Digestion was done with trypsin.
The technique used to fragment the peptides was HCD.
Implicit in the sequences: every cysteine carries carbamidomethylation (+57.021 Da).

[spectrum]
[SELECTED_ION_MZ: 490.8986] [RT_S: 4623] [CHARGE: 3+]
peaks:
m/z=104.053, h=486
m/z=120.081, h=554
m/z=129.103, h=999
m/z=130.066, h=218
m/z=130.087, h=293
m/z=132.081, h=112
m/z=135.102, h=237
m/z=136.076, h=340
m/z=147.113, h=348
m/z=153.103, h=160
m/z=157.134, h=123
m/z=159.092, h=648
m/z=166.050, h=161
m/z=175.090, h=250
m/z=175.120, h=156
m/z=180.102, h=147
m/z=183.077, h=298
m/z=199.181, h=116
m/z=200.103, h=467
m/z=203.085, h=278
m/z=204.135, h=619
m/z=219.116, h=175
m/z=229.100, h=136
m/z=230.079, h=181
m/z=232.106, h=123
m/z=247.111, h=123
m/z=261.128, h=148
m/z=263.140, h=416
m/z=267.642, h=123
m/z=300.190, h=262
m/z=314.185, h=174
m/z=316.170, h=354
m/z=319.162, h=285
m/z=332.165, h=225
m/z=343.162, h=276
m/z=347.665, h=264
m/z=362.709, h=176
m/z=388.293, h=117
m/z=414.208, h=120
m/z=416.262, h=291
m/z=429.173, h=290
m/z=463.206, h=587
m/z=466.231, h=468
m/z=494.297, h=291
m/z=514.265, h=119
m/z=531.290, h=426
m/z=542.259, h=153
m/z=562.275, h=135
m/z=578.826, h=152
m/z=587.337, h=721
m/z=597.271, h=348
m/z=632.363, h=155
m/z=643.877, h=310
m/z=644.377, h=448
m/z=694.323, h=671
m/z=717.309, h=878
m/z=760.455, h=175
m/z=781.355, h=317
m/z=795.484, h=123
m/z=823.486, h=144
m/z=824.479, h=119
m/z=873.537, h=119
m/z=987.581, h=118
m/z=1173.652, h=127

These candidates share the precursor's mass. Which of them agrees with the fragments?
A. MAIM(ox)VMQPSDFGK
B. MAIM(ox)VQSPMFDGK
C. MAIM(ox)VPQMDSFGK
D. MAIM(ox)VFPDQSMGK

Option B: MAIM(ox)VQSPMFDGK. Matches among the b and y ions: 7 for A, 12 for B, 6 for C and 6 for D.

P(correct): 0.98
Ions assigned: y1 147.113, y2 204.135, y3 319.162, y4 466.231, y5 597.271, y6 694.323, y6(2+) 347.665, y7 781.355, b2 203.085, b3 316.170, b4 463.206, b5 562.275, y1-H2O 129.103, y1-NH3 130.087, a2 175.090, internal AIM(ox) 332.165, imm(M) 104.053, imm(F) 120.081